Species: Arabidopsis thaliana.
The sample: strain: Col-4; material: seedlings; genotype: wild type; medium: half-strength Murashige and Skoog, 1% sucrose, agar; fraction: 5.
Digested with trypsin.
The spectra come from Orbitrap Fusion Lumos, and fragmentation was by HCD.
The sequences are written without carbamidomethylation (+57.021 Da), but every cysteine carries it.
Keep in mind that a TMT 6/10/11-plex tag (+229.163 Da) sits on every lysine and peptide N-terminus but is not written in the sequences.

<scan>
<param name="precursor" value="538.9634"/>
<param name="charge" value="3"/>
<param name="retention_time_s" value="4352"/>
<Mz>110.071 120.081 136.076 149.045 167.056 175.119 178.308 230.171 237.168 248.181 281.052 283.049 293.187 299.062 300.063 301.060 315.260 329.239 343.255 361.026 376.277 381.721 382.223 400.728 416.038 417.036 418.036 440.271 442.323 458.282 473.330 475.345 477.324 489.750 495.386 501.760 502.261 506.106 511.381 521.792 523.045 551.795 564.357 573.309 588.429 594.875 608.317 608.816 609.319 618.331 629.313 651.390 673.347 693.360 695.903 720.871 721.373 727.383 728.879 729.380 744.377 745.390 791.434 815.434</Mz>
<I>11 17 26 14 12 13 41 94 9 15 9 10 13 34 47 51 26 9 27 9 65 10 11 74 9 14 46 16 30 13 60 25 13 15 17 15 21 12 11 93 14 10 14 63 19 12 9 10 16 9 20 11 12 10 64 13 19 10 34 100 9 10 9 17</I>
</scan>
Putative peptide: unknown